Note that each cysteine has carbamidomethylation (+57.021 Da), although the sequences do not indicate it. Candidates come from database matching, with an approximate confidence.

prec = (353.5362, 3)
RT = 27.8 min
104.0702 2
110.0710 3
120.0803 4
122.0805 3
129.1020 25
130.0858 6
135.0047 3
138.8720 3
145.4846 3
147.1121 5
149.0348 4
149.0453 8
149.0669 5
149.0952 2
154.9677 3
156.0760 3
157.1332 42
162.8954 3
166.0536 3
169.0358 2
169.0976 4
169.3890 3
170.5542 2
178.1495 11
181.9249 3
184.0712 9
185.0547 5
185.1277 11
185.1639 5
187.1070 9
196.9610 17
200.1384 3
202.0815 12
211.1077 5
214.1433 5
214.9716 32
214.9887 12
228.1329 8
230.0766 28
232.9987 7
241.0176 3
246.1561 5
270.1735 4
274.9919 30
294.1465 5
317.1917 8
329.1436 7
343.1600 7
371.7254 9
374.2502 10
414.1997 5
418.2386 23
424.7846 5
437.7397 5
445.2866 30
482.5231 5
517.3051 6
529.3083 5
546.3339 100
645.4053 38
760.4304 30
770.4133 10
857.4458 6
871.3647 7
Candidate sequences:
1) ALNDVTAARK, probability 99%
PTMs: none
Mass error: -1.2 ppm
Bond coverage: 7 of 9
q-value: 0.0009
Order not shown by the fragments: A1-L2, A8-R9
Ion assignments: y1-H2O+ = 129.1020, y1-NH3+ = 130.0858, y1+ = 147.1121, a2+ = 157.1332, b2+ = 185.1277, int LN-CO = 200.1384, int ND-CO = 202.0815, int LN = 228.1329, int ND = 230.0766, int NDV = 329.1436, int LND = 343.1600, y3+ = 374.2502, b4+ = 414.1997, y8++ = 437.7397, y4+ = 445.2866, y5-NH3+ = 529.3083, y5+ = 546.3339, y6+ = 645.4053, y7+ = 760.4304, y8-NH3+ = 857.4458

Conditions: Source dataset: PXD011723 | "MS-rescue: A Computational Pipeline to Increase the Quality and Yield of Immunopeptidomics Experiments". Sample from Homo sapiens. Sample conditions: strain: Jurkat; material: cells; health: T-cell acute lymphoblastic leukemia; treatment: lysis with sodium deoxycholate; dose: 0.25% (w/v); extract: HLA class I immunoprecipitation (W6/32); fraction: pooled even fractions. The peptides went into the measurement without being digested by a protease. The instrument was Orbitrap Fusion Lumos.